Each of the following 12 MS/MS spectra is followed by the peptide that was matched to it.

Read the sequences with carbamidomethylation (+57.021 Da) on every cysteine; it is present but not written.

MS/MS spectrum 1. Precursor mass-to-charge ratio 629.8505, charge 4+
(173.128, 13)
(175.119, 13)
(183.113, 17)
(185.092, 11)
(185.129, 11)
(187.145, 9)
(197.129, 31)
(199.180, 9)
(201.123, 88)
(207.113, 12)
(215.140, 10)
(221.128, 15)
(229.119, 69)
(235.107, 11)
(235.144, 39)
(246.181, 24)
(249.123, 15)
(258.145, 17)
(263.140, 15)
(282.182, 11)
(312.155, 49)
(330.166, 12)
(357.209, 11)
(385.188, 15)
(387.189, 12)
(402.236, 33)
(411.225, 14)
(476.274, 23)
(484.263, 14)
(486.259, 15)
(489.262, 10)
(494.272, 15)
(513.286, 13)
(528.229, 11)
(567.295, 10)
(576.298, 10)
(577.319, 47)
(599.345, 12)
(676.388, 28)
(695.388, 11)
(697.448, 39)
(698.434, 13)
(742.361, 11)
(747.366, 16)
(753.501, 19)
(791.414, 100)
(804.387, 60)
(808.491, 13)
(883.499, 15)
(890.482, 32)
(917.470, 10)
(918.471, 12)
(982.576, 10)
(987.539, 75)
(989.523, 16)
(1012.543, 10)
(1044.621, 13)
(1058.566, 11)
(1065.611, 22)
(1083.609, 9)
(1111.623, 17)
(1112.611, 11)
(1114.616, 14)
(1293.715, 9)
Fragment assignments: [(197.13, "int. PV"), (201.12, "a_2+"), (221.13, "int. TF-CO"), (229.12, "b_2+"), (246.18, "y_2+"), (249.12, "int. TF"), (258.15, "int. TGV"), (312.16, "b_3-H2O+"), (330.17, "b_3+"), (357.21, "y_3-H2O+"), (385.19, "int. PGMV"), (387.19, "b_4+"), (411.23, "int. PVN[Deamidated]V"), (476.27, "y_4+"), (484.26, "int. PGMVV"), (486.26, "b_5+"), (494.27, "y_9++"), (577.32, "y_5+"), (599.35, "b_6+"), (676.39, "y_6+"), (791.41, "y_7+"), (890.48, "y_8+"), (987.54, "y_9+"), (1012.54, "b_10+"), (1058.57, "y_10+"), (1065.61, "y_20++"), (1111.62, "b_11+"), (1293.72, "b_13-H2O+")]
Candidate peptides:
1) VETGVLKPGMVVTFAPVN[Deamidated]VTTEVK	confident

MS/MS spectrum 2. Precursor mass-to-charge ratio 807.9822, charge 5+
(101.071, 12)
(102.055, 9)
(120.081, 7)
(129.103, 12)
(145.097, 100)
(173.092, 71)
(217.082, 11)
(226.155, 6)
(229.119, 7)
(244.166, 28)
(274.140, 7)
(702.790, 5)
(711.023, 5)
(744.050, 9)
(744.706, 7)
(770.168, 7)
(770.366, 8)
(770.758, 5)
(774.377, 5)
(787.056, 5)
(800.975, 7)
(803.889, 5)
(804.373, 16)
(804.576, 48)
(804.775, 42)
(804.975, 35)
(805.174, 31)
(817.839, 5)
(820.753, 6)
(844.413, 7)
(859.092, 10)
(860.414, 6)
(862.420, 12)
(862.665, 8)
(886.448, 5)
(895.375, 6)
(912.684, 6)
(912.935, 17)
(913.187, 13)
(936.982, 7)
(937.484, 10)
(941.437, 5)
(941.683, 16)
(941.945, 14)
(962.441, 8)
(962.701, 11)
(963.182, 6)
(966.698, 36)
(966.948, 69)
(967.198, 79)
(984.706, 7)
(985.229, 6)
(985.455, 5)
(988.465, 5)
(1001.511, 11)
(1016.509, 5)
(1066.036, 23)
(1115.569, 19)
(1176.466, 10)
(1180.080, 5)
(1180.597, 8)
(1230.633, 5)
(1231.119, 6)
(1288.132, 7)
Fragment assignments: [(101.07, "imm Q"), (102.06, "imm E"), (129.10, "y_1-H2O+"), (145.10, "a_2+"), (173.09, "b_2+"), (217.08, "int. TD"), (226.16, "y_2-H2O+"), (229.12, "int. ID"), (244.17, "y_2+"), (274.14, "b_3+"), (711.02, "y_17+++"), (744.05, "y_18+++"), (774.38, "y_6+"), (787.06, "y_19+++"), (804.37, "prec-H2O^5"), (804.58, "prec-NH3^5"), (804.78, "prec-NH3^5 iso1"), (804.98, "prec-NH3^5 iso2"), (805.17, "prec-NH3^5 iso3"), (820.75, "y_20+++"), (859.09, "y_21+++"), (895.38, "b_16-NH3++"), (936.98, "y_15++"), (937.48, "y_15++ iso1"), (1001.51, "y_16++"), (1016.51, "y_8+"), (1066.04, "y_17++"), (1115.57, "y_18++"), (1180.08, "y_19++"), (1230.63, "y_20++"), (1288.13, "y_21++")]
Candidate peptides:
1) TATDSDERIDDEIDTEVEETQEEKIKLECEQIPK	fairly confident
Protein match: Zinc finger CCCH domain-containing protein 8 (ZC3H8, Q8N5P1)

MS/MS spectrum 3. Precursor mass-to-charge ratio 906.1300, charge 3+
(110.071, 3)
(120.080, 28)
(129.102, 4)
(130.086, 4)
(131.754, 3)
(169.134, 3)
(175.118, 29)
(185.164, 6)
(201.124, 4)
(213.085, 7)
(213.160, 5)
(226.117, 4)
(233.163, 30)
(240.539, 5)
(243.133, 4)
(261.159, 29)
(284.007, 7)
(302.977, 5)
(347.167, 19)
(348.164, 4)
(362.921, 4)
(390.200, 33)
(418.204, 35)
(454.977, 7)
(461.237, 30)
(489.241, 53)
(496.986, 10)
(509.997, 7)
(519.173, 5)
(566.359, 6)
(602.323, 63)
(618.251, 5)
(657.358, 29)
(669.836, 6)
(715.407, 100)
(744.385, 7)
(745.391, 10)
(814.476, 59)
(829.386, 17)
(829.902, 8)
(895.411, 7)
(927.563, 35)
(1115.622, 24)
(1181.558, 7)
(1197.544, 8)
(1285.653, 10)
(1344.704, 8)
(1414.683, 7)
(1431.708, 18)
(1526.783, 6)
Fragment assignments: [(120.08, "imm F"), (175.12, "y_1+"), (185.16, "int. LV-CO"), (201.12, "int. LS"), (213.16, "int. LV"), (233.16, "a_2+"), (243.13, "int. LE"), (261.16, "b_2+"), (347.17, "y_3+"), (390.20, "b_3+"), (418.20, "y_4+"), (461.24, "b_4+"), (489.24, "y_5+"), (602.32, "y_6+"), (657.36, "b_6+"), (715.41, "y_7+"), (744.39, "b_7+"), (745.39, "b_7+ iso1"), (814.48, "y_8+"), (927.56, "y_9+"), (1115.62, "y_11+"), (1344.70, "y_13+"), (1414.68, "y_14-NH3+"), (1431.71, "y_14+"), (1526.78, "y_15-H2O+")]
Candidate peptides:
1) FLEAPVSGNQQLSNDGMLVILAAGDR as its M+1 isotope	fairly confident
Protein match: Cytokine-like nuclear factor N-PAC (GLYR1, Q49A26)

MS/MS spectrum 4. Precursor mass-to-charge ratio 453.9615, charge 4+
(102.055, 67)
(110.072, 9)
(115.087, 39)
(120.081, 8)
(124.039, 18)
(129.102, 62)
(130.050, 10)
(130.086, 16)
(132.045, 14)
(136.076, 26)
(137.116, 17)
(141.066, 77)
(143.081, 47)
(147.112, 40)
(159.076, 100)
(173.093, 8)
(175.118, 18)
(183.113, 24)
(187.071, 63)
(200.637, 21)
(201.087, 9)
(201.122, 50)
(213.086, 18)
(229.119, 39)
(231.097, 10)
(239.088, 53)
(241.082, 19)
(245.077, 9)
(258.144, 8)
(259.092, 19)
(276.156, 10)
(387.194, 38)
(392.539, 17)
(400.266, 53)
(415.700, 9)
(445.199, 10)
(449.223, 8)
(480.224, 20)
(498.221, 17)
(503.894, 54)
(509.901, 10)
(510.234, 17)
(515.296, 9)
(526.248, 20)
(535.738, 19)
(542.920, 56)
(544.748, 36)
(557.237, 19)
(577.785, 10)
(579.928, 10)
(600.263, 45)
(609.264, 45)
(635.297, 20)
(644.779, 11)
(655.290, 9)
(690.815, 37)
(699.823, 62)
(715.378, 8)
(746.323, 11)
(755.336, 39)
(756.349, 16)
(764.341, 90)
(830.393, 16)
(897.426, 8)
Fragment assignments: [(102.06, "imm E"), (129.10, "y_1-H2O+"), (130.09, "y_1-NH3+"), (136.08, "imm Y"), (147.11, "y_1+"), (159.08, "a_2+"), (173.09, "y_3-H2O++"), (187.07, "b_2+"), (258.14, "a_3+"), (276.16, "y_2+"), (449.22, "y_7++"), (509.90, "y_12+++"), (510.23, "y_12+++ iso1"), (526.25, "y_4+"), (542.92, "y_13+++"), (577.79, "y_9++"), (635.30, "y_10++"), (655.29, "y_5+"), (690.82, "y_11-H2O++"), (699.82, "y_11++"), (755.34, "y_12-H2O++"), (764.34, "y_12++"), (897.43, "y_7+")]
Candidate peptides:
1) GEVEEDKENKEYSEK	confident
Protein match: Golgin subfamily B member 1 (GOLGB1, Q14789)

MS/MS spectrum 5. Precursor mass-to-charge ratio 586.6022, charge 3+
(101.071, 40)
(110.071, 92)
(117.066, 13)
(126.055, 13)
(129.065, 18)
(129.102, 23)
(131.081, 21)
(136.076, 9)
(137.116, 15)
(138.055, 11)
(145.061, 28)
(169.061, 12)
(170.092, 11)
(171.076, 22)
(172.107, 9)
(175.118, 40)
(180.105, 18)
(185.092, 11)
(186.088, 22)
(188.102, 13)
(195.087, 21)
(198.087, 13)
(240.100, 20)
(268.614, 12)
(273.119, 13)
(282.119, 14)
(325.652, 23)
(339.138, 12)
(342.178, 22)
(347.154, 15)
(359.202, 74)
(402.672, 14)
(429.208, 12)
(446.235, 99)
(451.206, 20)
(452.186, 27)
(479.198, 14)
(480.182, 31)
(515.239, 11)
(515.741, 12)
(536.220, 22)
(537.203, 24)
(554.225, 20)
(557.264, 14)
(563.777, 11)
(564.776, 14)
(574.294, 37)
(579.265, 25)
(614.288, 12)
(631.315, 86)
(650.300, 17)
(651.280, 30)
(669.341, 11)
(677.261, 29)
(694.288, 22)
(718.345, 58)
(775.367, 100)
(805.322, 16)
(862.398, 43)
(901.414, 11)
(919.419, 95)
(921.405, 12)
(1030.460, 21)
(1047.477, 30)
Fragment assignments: [(101.07, "a_1+"), (110.07, "imm H"), (117.07, "int. SG-CO"), (145.06, "int. SG"), (175.12, "y_1+"), (180.11, "y_3++"), (185.09, "int. SP"), (186.09, "int. QG"), (188.10, "a_2+"), (195.09, "int. GH"), (198.09, "b_2-H2O+"), (240.10, "b_5-H2O++"), (268.61, "b_6-H2O++"), (273.12, "int. QGS"), (282.12, "int. SGH"), (339.14, "int. SGHG"), (342.18, "y_3-NH3+"), (347.15, "b_7-H2O++"), (359.20, "y_3+"), (429.21, "y_4-NH3+"), (446.24, "y_4+"), (451.21, "y_10-H2O++"), (479.20, "b_5-H2O+"), (480.18, "b_5-NH3+"), (515.24, "y_11-H2O++"), (515.74, "y_11-H2O++ iso1"), (536.22, "b_6-H2O+"), (537.20, "b_6-NH3+"), (554.23, "b_6+"), (557.26, "y_5-NH3+"), (574.29, "y_5+"), (614.29, "y_6-NH3+"), (631.32, "y_6+"), (694.29, "b_7-NH3+"), (718.35, "y_7+"), (775.37, "y_8+"), (862.40, "y_9+"), (901.41, "y_10-H2O+"), (919.42, "y_10+"), (1030.46, "y_11-NH3+"), (1047.48, "y_11+")]
Candidate peptides:
1) QSSGHGR[Deamidated]QGSGSGQSPSR	confident
Protein match: Hornerin (HRNR, Q86YZ3)

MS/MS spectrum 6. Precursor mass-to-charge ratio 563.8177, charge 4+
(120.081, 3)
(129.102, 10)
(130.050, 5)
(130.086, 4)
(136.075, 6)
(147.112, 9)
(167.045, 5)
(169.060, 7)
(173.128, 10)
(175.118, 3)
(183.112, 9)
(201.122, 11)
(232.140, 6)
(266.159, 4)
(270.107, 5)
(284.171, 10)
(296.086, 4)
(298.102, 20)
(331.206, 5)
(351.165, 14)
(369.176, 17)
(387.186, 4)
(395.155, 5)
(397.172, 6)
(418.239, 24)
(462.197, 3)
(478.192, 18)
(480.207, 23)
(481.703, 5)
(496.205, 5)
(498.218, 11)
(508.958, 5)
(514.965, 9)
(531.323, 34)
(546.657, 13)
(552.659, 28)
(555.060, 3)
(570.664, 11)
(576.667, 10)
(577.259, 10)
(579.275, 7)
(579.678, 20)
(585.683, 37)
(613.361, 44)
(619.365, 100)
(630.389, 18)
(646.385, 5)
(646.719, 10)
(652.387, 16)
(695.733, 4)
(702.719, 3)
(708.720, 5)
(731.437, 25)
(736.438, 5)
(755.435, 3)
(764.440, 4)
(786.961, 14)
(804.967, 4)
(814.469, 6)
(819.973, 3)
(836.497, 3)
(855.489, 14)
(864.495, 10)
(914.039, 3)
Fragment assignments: [(120.08, "imm F"), (129.10, "y_1-H2O+"), (130.09, "y_1-NH3+"), (147.11, "y_1+"), (169.06, "b_2+"), (266.16, "y_2-H2O+"), (270.11, "a_3+"), (284.17, "y_2+"), (298.10, "b_3+"), (369.18, "a_4+"), (387.19, "int. GEVT"), (397.17, "b_4+"), (480.21, "b_5-H2O+"), (498.22, "b_5+"), (514.97, "y_13+++"), (552.66, "y_14+++"), (579.28, "b_6-H2O+"), (585.68, "y_15+++"), (619.37, "y_16+++"), (652.39, "y_17+++"), (702.72, "b_19+++"), (819.97, "y_14-NH3++")]
Candidate peptides:
1) [Gln->pyro-Glu]-QGEVTVLSVGRFRVTKVEHK	fairly confident
Protein match: RELT-like protein 1 (RELL1, Q8IUW5)

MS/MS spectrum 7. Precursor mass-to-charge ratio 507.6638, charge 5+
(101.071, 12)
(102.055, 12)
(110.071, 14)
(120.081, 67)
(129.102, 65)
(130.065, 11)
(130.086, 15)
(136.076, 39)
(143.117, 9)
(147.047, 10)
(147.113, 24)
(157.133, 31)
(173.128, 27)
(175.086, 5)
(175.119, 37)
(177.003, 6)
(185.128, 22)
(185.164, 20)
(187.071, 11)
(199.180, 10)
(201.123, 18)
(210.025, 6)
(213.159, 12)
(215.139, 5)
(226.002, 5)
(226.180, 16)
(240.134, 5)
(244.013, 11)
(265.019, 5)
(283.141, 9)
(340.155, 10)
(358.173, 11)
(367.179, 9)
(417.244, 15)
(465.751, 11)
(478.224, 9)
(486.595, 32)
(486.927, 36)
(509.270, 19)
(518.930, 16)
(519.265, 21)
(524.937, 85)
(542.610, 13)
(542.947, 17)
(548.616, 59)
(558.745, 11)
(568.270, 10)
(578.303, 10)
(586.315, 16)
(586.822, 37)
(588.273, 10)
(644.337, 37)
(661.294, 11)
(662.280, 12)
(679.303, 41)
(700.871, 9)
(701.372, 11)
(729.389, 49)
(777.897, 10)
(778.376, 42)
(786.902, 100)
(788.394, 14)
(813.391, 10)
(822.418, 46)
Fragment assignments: [(101.07, "imm Q"), (102.06, "imm E"), (136.08, "imm Y"), (157.13, "int. LA-CO"), (175.12, "y_1+"), (185.13, "int. LA"), (185.16, "int. VL-CO"), (187.07, "int. AN[Deamidated]"), (213.16, "int. VL"), (283.14, "b_3-H2O+"), (340.16, "b_6++"), (358.17, "int. DNK"), (417.24, "y_3+"), (465.75, "y_7++"), (486.60, "y_12+++"), (486.93, "y_12+++ iso1"), (524.94, "y_13+++"), (548.62, "y_14+++"), (578.30, "y_9-NH3++"), (586.32, "y_15+++"), (586.82, "y_9++"), (644.34, "y_10++"), (661.29, "b_6-H2O+"), (662.28, "b_6-NH3+"), (679.30, "b_6+"), (700.87, "y_11++"), (701.37, "y_11++ iso1"), (729.39, "y_12++"), (777.90, "y_13-H2O++"), (778.38, "b_7+"), (786.90, "y_13++"), (822.42, "y_14++")]
Candidate peptides:
1) DGKYSQVLAN[Deamidated]GLDNKLREDLER	confident
Protein match: Small ribosomal subunit protein uS13 (RPS18, P62269)

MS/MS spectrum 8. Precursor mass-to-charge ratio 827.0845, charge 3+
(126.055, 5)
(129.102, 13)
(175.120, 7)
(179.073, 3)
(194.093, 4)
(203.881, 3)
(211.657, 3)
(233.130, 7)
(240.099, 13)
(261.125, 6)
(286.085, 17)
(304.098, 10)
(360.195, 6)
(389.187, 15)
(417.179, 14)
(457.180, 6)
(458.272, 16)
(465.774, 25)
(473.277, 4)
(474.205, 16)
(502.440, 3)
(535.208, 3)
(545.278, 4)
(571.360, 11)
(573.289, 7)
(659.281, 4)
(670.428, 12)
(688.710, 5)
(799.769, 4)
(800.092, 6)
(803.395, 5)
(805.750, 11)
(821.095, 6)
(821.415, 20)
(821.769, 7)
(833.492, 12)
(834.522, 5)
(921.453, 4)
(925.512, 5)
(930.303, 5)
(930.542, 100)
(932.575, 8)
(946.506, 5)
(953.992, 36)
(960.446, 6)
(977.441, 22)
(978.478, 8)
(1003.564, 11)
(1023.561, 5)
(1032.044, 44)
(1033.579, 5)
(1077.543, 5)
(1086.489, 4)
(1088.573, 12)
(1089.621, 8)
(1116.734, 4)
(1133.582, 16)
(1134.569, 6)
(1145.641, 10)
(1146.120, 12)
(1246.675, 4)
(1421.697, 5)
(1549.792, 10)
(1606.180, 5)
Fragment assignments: [(175.12, "y_1+"), (233.13, "int. PY-CO"), (240.10, "b_2-CH4SO+"), (261.13, "int. PY"), (286.09, "b_2-H2O+"), (304.10, "b_2+"), (360.20, "int. PYV"), (389.19, "a_3+"), (417.18, "b_3+"), (457.18, "b_4-NH3+"), (458.27, "y_4+"), (465.77, "y_8++"), (473.28, "int. PYVL"), (474.21, "b_4+"), (571.36, "y_5+"), (670.43, "y_6+"), (821.10, "prec-H2O+++"), (821.42, "prec-NH3+++"), (833.49, "y_7+"), (930.54, "y_8+"), (953.99, "y_17++"), (1032.04, "y_19++"), (1088.57, "y_20++")]
Candidate peptides:
1) [Acetyl]-M[Oxidation]NLGVGAYRDDNGKPYVLPSVR	fairly confident
Protein match: Aspartate aminotransferase, mitochondrial (GOT2, P00505)

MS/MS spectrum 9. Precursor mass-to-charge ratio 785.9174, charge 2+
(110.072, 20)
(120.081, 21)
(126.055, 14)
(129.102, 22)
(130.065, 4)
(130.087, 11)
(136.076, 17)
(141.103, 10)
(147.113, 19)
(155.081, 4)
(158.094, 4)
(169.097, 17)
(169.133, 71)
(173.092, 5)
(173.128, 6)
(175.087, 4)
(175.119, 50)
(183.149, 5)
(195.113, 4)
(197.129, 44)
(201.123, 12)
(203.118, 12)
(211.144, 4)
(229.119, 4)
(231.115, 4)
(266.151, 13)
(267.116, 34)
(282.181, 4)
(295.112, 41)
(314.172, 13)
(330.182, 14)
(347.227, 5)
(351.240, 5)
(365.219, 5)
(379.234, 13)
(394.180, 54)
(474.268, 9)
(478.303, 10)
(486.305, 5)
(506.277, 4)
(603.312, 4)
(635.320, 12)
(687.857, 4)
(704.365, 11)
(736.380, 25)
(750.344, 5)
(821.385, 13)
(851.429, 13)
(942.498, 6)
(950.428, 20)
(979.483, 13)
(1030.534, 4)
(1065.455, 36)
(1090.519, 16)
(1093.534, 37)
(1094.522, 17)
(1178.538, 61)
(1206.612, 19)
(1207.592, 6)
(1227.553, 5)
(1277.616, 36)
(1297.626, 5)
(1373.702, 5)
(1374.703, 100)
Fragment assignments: [(120.08, "imm F"), (141.10, "int. PA-CO"), (158.09, "y_1-NH3+"), (169.10, "int. PA"), (169.13, "a_2+"), (175.12, "y_1+"), (195.11, "int. PP"), (197.13, "b_2+"), (201.12, "int. LD-CO"), (229.12, "int. LD"), (266.15, "int. PPA"), (282.18, "int. PAI"), (314.17, "int. Q[Deamidated]AL"), (365.22, "b_4+"), (379.23, "int. PPAI"), (474.27, "y_4+"), (478.30, "b_5+"), (603.31, "y_5+"), (687.86, "y_12++"), (704.37, "y_6+"), (736.38, "y_13++"), (851.43, "y_7+"), (979.48, "y_8+"), (1093.53, "y_9+"), (1206.61, "y_10+"), (1374.70, "y_12+")]
Candidate peptides:
1) VPPAINQFTQ[Deamidated]ALDR	confident
Protein match: Large ribosomal subunit protein eL8 (RPL7A, P62424)

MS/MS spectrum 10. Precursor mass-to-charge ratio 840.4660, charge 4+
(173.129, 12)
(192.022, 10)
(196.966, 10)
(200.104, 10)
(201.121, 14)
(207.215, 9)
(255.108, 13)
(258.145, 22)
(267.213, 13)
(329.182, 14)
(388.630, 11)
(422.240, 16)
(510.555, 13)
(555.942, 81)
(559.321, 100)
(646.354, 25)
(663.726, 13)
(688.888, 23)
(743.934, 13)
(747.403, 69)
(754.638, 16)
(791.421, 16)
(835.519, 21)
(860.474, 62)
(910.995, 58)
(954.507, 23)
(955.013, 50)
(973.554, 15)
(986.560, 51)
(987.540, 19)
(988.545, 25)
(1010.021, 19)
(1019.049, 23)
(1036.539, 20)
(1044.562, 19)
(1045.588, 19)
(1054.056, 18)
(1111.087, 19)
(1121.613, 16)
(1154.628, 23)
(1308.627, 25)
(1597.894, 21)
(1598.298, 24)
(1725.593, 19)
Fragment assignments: [(173.13, "a_2+"), (200.10, "int. AQ"), (201.12, "b_2+"), (258.15, "b_3+"), (329.18, "b_4+"), (422.24, "y_8-NH3++"), (559.32, "y_5+"), (646.35, "y_6+"), (747.40, "y_7+"), (860.47, "y_8+"), (911.00, "y_18++"), (954.51, "y_19++"), (955.01, "y_19++ iso1"), (973.55, "y_9+"), (1010.02, "y_20-NH3++"), (1054.06, "y_21++"), (1121.61, "b_12-NH3+")]
Candidate peptides:
1) SLGALTGPQLLSLAQSPAGSHVLDAILTSPSVTR as its M+1 isotope	fairly confident
Protein match: Nucleolar protein 9 (NOP9, Q86U38)

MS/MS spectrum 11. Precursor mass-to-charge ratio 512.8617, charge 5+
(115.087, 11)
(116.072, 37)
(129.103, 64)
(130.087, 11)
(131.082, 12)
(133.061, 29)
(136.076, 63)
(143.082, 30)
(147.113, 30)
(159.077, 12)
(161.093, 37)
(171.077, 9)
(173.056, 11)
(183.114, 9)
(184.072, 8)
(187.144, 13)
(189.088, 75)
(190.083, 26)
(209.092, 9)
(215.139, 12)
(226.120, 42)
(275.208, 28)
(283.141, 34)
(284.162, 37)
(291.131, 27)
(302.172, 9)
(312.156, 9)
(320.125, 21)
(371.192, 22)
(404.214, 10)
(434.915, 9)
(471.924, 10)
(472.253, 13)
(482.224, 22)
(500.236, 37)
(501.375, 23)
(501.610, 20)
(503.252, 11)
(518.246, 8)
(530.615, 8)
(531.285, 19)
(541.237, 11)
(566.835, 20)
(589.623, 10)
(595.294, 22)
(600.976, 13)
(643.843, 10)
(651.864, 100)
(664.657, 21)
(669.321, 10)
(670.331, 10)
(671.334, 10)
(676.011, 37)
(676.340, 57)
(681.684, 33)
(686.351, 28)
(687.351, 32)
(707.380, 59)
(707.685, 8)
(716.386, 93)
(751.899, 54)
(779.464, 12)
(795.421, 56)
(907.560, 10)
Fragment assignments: [(129.10, "y_1-H2O+"), (130.09, "y_1-NH3+"), (131.08, "int. SA-CO"), (136.08, "imm Y"), (147.11, "y_1+"), (159.08, "int. SA"), (161.09, "a_2+"), (171.08, "b_2-H2O+"), (187.14, "int. TL-CO"), (189.09, "b_2+"), (215.14, "int. TL"), (226.12, "int. PQ"), (275.21, "y_2+"), (284.16, "b_3-H2O+"), (302.17, "b_3+"), (371.19, "b_4-H2O+"), (434.92, "y_11+++"), (500.24, "b_5-H2O+"), (501.38, "y_4+"), (501.61, "y_13+++"), (518.25, "b_5+"), (530.62, "y_14+++"), (541.24, "int. PQNNS"), (651.86, "y_11++"), (681.68, "y_18+++"), (707.38, "y_12-H2O++"), (716.39, "y_12++"), (751.90, "y_13++"), (779.46, "y_6+"), (795.42, "y_14++"), (907.56, "y_7+")]
Candidate peptides:
1) STLSEPQNNSAEGNSHKYDILKK	confident
Protein match: Zinc finger protein 302 (ZNF302, Q9NR11)

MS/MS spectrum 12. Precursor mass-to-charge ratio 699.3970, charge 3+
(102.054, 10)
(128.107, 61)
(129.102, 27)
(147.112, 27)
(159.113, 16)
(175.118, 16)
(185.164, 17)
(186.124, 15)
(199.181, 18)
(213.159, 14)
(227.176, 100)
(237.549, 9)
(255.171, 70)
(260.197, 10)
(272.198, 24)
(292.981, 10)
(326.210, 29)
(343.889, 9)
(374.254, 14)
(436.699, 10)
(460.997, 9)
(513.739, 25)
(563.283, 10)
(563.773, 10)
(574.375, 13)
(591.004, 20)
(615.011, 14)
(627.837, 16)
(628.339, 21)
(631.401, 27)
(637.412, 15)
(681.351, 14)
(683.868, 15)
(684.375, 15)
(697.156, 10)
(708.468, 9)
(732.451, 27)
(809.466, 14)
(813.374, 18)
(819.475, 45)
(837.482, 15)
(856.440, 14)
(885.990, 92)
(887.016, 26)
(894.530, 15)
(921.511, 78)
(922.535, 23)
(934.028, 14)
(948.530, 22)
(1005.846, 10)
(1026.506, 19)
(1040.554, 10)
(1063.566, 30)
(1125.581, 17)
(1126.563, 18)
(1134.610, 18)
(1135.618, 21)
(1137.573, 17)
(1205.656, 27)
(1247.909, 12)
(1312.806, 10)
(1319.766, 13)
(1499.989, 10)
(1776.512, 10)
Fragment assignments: [(102.05, "imm E"), (128.11, "a_1+"), (175.12, "y_1+"), (186.12, "int. GK"), (227.18, "a_2+"), (255.17, "b_2+"), (326.21, "b_3+"), (374.25, "y_3+"), (574.38, "y_5+"), (591.00, "y_18+++"), (631.40, "y_6+"), (732.45, "y_7+"), (819.48, "y_8+"), (837.48, "y_17++"), (885.99, "y_18++"), (921.51, "y_19++"), (948.53, "y_9+"), (1063.57, "y_10+")]
Candidate peptides:
1) [Acetyl]-IVAPGKGILAADESTGSIAKR	fairly confident
Protein match: Fructose-bisphosphate aldolase A (ALDOA, P04075)

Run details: Organism of origin: Homo sapiens. Cleaved with trypsin. Fragmented by HCD.